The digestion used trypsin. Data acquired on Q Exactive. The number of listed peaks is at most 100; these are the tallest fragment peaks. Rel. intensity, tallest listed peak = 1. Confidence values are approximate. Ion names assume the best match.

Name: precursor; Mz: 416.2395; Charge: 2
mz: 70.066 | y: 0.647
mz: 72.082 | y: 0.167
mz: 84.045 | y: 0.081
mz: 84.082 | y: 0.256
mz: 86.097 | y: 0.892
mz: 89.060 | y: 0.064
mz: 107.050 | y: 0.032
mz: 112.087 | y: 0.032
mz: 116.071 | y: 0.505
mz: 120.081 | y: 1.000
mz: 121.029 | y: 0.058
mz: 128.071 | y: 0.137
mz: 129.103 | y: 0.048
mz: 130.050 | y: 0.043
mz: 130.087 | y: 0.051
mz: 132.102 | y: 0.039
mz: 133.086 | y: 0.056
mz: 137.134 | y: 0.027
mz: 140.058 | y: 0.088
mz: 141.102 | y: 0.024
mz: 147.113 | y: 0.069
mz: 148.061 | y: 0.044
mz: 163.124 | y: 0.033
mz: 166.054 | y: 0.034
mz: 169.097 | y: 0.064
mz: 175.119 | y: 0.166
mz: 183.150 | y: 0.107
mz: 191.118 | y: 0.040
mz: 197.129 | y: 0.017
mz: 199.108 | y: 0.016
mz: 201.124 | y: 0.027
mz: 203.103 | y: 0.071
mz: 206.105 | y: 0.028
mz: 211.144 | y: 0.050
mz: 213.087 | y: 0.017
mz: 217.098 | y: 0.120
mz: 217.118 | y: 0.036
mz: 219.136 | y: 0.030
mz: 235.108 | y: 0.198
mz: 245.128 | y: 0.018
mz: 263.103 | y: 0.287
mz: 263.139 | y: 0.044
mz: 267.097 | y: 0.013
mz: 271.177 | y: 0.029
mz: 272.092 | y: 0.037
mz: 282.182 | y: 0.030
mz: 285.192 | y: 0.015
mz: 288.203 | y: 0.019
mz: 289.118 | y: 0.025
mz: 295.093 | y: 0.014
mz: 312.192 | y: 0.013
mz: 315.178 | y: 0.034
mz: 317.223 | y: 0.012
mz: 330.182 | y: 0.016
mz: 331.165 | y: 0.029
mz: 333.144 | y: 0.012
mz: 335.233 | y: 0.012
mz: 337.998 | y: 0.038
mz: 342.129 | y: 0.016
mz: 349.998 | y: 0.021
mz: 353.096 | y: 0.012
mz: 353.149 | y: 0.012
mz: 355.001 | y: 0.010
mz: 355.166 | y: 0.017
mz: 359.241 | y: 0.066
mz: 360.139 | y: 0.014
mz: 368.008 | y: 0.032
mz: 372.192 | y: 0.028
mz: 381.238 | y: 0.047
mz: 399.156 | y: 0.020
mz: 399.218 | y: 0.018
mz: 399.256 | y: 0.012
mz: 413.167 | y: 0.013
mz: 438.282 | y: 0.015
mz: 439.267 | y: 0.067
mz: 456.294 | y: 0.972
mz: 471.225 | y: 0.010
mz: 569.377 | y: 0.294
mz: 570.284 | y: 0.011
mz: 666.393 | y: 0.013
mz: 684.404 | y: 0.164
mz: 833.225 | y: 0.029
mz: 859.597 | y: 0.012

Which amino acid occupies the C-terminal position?
It is arginine (R).

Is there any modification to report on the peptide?
No modifications to list.

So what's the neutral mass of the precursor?
Neutral mass = 2 × (m/z − 1.00728) = 830.464 Da.

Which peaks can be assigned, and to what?
y1	175.119
y2	288.203
y3	359.241
y4	456.294
y5	569.377
y5++	285.192
y6	684.404
b2	263.103
y2-NH3	271.177
y4-H2O	438.282
y4-NH3	439.267
y6-H2O	666.393
a2	235.108
int PA-CO	141.102
int PA	169.097
int LP-CO	183.150
int LP	211.144
int LPA	282.182
imm P	70.066
imm L/I	86.097
imm R-NH3	112.087
imm F	120.081

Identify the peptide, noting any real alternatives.
FDLPALR, probability 99%

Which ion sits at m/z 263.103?
Assignment for m/z 263.103: b2, i.e. the first 2 residues (FD), charge 1+.

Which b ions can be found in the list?
b2.

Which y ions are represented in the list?
y1, y2, y3, y4, y5 and y6.

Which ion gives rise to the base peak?
The signal at m/z 120.081 is annotated imm F: the immonium ion of phenylalanine.